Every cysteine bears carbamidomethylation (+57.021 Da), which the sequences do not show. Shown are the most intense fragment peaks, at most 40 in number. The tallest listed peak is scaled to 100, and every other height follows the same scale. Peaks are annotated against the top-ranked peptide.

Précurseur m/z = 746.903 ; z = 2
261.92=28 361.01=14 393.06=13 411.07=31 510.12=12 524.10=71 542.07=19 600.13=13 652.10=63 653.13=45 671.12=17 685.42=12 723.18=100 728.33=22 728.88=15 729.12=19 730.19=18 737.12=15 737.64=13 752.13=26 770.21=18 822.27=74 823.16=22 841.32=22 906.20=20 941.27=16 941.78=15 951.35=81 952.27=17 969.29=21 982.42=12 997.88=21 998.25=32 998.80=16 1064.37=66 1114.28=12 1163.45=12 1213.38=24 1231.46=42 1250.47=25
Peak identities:
| m/z | ion |
|---|---|
| 261.92 | y2 |
| 361.01 | y3 |
| 411.07 | b4-H2O |
| 524.10 | y4 |
| 542.07 | b5 |
| 652.10 | y5 |
| 671.12 | b6 |
| 723.18 | y6 |
| 737.64 | precursor-H2O²⁺ |
| 752.13 | b7-H2O |
| 770.21 | b7 |
| 822.27 | y7 |
| 823.16 | y7 isotope |
| 841.32 | b8 |
| 951.35 | y8 |
| 969.29 | b9 |
| 1064.37 | y9 |
| 1163.45 | y10 |
| 1213.38 | b11-H2O |
| 1231.46 | b11 |
| 1250.47 | y11 |
Leading candidate: EISVLEVAQYVSR
Match probability: 0.99
Formula: C66H109N17O22
Cleavages seen: 10 of 12
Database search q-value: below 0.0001

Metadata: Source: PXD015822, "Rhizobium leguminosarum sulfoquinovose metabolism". Sample organism: Rhizobium cf. leguminosarum. Proteolysis was carried out with trypsin. Instrument: LTQ Orbitrap Elite (fragmentation by CID). Fragment tolerance: 0.5 m/z.